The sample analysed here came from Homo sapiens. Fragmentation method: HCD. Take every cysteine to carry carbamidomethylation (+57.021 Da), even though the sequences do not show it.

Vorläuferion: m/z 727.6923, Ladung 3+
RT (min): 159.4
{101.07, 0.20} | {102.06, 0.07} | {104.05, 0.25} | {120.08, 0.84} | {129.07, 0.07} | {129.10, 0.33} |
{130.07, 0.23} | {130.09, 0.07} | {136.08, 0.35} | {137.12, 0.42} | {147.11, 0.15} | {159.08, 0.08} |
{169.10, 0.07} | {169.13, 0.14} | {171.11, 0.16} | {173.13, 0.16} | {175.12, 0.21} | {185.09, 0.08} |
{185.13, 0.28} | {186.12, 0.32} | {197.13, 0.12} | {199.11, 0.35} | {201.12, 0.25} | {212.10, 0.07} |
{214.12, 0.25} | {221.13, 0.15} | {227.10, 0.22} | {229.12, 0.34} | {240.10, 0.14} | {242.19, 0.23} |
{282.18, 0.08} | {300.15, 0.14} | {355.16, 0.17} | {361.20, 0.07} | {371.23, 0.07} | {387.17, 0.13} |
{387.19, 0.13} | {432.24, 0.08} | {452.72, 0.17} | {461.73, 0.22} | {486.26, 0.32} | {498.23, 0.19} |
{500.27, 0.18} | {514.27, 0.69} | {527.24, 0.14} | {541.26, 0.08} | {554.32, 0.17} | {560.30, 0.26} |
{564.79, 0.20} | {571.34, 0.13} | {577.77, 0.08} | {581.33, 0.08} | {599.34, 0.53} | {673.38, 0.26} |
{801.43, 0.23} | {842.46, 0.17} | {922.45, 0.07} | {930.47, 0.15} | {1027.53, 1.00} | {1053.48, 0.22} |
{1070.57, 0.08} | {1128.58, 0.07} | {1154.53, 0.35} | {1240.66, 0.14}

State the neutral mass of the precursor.
The m/z less the proton mass (1.00728), all multiplied by 3, is 2180.055 Da.

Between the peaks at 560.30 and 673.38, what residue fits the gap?
The residue mass of leucine or isoleucine (L/I) is 113.08, which matches the gap of 113.08.

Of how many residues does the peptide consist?
Peptide length = 19 residues.

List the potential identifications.
TPTPGHIMSMTPEQLQAWR (prob. 99%)

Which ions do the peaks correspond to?
101.07  Imm-Q
102.06  Imm-E
104.05  Imm-M
171.11  a2
175.12  y1
199.11  b2
300.15  b3
355.16  int. PEQ
361.20  y2
432.24  y3
452.72  b9-H2O 2+
461.73  b9 2+
514.27  y8 2+
527.24  b10 2+
560.30  y4
564.79  y9 2+
577.77  b11 2+
673.38  y5
801.43  y6
922.45  b9
930.47  y7
1027.53  y8
1053.48  b10
1128.58  y9
1154.53  b11

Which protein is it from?
Splicing factor 3B subunit 1 (SF3B1, O75533), residues 369 to 387.

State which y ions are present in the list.
y1, y2, y3, y4, y5, y6, y7, y8 and y9.

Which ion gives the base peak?
The identity of the m/z 1027.53 peak is y8: the last 8 residues (PEQLQAWR), charge 1+.